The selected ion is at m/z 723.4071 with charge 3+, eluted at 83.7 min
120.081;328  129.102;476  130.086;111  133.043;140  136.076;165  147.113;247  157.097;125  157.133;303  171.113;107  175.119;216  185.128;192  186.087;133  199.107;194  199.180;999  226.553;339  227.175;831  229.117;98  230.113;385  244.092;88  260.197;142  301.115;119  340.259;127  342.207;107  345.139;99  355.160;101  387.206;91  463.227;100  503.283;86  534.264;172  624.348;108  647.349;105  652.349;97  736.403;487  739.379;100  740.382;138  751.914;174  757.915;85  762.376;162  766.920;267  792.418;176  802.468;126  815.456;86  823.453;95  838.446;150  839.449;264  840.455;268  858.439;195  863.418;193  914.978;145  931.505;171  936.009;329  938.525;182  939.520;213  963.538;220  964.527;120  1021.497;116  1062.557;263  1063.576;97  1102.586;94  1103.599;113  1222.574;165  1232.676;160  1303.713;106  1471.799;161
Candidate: ILLLDEPAAGLTEKESDILK (confidence 0.90)
Mods: none
Elemental formula: C97H166N22O33
Calculated mass: 2167.1988 Da
Intensity explained: 38%
Cleavages seen: 9 of 19
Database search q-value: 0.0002
From protein: ABC-type branched-chain amino acid transport systems, ATPase component (Ferpe_0632, H9UB68)
Protein's organism: Fervidobacterium pennivorans
Stretches of unproven order: D5-E6, P7-A8, G10-L11, T12-I18
Interpreted peaks:
129.102	y1-18
130.086	y1-17
147.113	y1
199.180	a2
227.175	b2
260.197	y2
340.259	b3
736.403	y14^2+
792.418	y15-17^2+
815.456	y7-17
858.439	y16^2+
914.978	y17^2+
1062.557	y9
1232.676	y11
1303.713	y12
1471.799	y14

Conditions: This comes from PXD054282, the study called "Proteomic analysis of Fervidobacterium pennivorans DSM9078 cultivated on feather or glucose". Source organism: Fervidobacterium pennivorans DSM 9078. The sample: strain: DSM 9078; genome: CP003260. Enzyme used for proteolysis: trypsin. For these measurements the instrument was Orbitrap Exploris 480.